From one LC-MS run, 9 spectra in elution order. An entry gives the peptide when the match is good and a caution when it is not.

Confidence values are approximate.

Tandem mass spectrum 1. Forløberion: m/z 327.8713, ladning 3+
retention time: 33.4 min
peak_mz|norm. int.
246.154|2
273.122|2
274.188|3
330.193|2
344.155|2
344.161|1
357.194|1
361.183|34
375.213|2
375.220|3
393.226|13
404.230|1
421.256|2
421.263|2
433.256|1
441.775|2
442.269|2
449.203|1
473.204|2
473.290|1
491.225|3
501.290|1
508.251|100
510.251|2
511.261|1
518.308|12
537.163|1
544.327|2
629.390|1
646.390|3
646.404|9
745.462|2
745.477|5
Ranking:
#1 VHVKPFVR	0.98
Molecular formula: C47H76N14O9
Calculated monoisotopic mass: 980.5920 Da
Mass error: +0.1 ppm
Measured neutral mass: 980.592 Da
Order taken from the database: V7-R8
Explained peaks:
ion	m/z
y2	274.188
y3-NH3	404.230
y3	421.256
y7-NH3^2	433.256
y7^2	441.775
y4-NH3	501.290
y4	518.308
b5-NH3	544.327
y5	646.404
y6	745.477

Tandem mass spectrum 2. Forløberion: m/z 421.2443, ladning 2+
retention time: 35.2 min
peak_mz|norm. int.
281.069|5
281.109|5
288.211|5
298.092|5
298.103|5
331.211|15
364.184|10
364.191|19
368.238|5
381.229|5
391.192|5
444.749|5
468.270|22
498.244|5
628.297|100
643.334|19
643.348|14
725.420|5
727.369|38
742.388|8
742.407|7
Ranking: unidentified
Measured neutral mass: 840.474 Da

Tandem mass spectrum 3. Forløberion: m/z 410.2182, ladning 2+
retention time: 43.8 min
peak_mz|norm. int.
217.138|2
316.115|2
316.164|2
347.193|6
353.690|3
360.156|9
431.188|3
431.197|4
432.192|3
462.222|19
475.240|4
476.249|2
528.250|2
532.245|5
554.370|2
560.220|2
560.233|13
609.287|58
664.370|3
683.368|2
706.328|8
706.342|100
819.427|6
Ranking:
#1 LPFDAEK	0.85
#2 other	0.15
Molecular formula: C38H58N8O12
Calculated monoisotopic mass: 818.4174 Da
Mass error: +5.4 ppm
Measured neutral mass: 818.422 Da
Order taken from the database: A5-K7
Explained peaks:
ion	m/z
int. DAE	316.115
y3	347.193
int. PFD	360.156
y4	462.222
int. PFDAE	560.233
y5	609.287
y6	706.342
prec	819.427

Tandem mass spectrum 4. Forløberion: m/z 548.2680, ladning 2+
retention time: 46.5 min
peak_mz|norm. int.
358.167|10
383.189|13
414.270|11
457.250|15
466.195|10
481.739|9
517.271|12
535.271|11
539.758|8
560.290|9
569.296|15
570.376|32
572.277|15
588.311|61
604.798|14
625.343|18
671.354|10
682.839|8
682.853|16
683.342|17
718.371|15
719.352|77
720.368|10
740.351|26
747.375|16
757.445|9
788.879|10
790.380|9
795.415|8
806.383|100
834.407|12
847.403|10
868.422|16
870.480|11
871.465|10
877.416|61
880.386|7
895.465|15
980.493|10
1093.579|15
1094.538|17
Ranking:
#1 AFASMADQVR	0.95
Molecular formula: C46H74N14O15S
Calculated monoisotopic mass: 1094.5179 Da
Mass error: +3.3 ppm
Measured neutral mass: 1094.521 Da
Order taken from the database: A1-F2, D7-R10
Explained peaks:
ion	m/z
y4	517.271
prec-NH3^2	539.758
y5	588.311
y6	719.352
y7	806.383
y8	877.416

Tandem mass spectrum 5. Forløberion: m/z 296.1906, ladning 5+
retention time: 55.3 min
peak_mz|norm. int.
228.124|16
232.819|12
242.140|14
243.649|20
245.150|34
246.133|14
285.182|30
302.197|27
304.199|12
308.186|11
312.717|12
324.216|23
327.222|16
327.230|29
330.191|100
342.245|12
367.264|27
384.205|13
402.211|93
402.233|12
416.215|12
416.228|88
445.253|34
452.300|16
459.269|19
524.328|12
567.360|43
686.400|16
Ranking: no peptide assigned
Measured neutral mass: 1475.917 Da

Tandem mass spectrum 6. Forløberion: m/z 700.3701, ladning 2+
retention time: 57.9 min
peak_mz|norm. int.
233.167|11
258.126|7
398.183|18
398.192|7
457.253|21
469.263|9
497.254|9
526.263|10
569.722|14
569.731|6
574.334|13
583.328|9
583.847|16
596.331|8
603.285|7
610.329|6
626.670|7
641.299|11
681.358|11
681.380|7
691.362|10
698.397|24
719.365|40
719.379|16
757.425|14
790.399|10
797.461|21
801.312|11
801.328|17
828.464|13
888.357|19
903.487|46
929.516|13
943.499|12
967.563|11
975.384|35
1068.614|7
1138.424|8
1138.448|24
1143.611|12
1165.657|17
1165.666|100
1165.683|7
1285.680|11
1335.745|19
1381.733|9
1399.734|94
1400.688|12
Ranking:
#1 NPWVIAPSSTTAR	0.80
#2 other	0.20
Measured neutral mass: 1398.726 Da
Explained peaks:
ion	m/z
b3	398.183
b4	497.254
b5	610.329
b6	681.380
prec-H2O^2	691.362
y7	719.365
y8	790.399
y9	903.487
y12	1285.680
prec	1399.734
Probably co-isolated: AWVDTAVQQNLR, 2+, precursor 700.87. Ions: y6 757.425, y7 828.464, y8 929.516, y10 1143.611

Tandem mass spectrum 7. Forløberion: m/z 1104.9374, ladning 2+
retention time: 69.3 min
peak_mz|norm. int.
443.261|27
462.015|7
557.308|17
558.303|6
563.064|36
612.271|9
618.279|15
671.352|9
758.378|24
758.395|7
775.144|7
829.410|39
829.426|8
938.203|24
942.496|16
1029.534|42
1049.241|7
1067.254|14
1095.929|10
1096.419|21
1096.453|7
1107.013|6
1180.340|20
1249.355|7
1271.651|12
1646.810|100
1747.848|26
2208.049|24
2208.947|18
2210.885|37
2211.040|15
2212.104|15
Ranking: none found
Measured neutral mass: 2207.860 Da

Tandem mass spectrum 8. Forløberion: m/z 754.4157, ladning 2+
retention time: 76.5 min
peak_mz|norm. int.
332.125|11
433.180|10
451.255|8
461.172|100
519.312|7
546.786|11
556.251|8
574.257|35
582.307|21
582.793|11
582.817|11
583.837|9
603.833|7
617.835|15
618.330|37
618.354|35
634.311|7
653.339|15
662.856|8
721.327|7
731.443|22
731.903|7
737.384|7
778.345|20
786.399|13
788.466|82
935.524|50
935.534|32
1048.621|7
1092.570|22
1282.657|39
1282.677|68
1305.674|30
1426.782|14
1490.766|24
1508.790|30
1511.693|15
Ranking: no confident match
Measured neutral mass: 1506.817 Da

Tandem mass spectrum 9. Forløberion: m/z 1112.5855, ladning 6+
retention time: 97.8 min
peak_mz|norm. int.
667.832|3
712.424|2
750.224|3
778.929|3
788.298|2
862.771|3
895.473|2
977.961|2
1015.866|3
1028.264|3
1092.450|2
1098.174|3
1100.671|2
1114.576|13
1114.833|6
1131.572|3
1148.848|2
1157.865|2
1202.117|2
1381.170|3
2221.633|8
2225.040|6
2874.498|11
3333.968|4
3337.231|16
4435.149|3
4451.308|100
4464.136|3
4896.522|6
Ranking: no reliable match
Measured neutral mass: 6669.469 Da

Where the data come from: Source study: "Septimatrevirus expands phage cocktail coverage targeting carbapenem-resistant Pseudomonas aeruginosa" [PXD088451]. Septimatrevirus and Pbunavirus phages were isolated and characterized for host range against carbapenem-resistant Pseudomonas aeruginosa, cytotoxicity and cocktail stability. Proteomics was used to characterize a purified phage preparation (virion proteins); a single run is deposited. The proteins underwent trypsin digestion. MS used: timsTOF HT.